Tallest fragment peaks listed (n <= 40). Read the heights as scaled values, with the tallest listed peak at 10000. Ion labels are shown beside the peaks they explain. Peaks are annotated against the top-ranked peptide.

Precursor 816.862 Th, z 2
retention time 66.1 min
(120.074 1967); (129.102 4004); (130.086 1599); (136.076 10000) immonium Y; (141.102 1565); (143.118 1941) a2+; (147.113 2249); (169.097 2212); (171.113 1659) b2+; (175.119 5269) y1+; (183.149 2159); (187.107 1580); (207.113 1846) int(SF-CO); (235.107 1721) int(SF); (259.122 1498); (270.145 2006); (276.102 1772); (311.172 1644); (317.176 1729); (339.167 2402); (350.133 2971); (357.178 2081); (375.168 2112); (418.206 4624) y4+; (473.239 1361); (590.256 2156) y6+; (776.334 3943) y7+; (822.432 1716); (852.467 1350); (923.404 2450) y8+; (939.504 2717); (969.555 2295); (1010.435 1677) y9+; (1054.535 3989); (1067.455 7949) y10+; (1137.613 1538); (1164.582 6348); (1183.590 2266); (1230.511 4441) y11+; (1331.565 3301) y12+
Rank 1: GLMTYGSFWGDGGER
Match probability: 99%
Theoretical neutral mass: 1631.7038 Da
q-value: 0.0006
Protein match: Nitric-oxide reductase (MELA_02433, A0A564ZL32)
Protein positions: 85-99
Neutral mass: 1631.709 Da
Order not shown by the fragments: G1-L2, G10-D11, G12-E14

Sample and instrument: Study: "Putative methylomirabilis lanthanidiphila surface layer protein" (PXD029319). The analysed material came from Candidatus Methylomirabilis lanthanidiphila. Conditions of this sample: material: enriched S-layer patches from bioreactor enrichment culture; medium: nitrite mineral medium with methane; extract: S-layer enrichment (SDS boiling, ultracentrifugation). Proteins were subjected to digestion with trypsin. What were the spectra measured on? Q Exactive.